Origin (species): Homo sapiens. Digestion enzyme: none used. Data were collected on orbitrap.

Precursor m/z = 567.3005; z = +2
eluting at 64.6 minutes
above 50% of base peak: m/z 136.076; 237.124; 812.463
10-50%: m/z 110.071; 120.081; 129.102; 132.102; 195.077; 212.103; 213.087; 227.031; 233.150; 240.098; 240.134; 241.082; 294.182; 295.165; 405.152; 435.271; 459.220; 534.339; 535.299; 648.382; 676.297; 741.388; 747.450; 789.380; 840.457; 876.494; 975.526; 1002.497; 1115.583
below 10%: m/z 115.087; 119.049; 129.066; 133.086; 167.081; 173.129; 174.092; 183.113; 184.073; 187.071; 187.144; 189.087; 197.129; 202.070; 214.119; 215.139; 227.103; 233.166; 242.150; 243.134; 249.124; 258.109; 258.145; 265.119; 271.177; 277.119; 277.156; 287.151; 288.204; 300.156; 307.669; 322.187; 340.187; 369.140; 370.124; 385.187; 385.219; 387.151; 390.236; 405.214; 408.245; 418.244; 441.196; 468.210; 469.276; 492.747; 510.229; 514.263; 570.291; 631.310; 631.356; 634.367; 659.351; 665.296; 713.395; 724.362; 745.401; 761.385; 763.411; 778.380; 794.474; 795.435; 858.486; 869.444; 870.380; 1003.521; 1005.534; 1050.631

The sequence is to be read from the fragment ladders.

Taking the precursor at m/z 567.3005 with its charge of 2+, we get a neutral mass of 1132.586 Da.

y ions read from the C-terminal end; the starting point is water plus a proton (19.018):
y1 132.102: +113.084 = L/I
y2 288.204: +156.102 = R
y3 435.271: +147.067 = F
y4 534.339: +99.068 = V
y5 648.382: +114.043 = N
y6 747.450: +99.068 = V
y7 876.494: +129.044 = E
y8 1005.534: +129.040 = E
Delta (MH+ - last y): 128.06 = Q

With a proton (1.007) as the starting point, the b ladder from the N-terminus reads:
b2 258.109: +257.102 = a gap that fits A + W, or E + Q (order open)
b3 387.151: +129.042 = E
b(n) 1002.497: +615.346 = a gap, left open
From the last b ion to the whole peptide (MH+ - H2O): 113.09 = L/I

So the match is QEEVNVFRL, and its mass works out to 1132.588 Da. The masses do not tell L from I, so that choice is not read from the ladders.

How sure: 0.99
Peak assignments:
120.081 imm(F)
132.102 y1
240.098 b2-H2O
241.082 b2-NH3
258.109 b2
271.177 y2-NH3
288.204 y2
369.140 b3-H2O
370.124 b3-NH3
387.151 b3
418.244 y3-NH3
435.271 y3
468.210 b4-H2O
492.747 b8-H2O++
534.339 y4
631.356 y5-NH3
648.382 y5
747.450 y6
858.486 y7-H2O
876.494 y7
1002.497 b8
1005.534 y8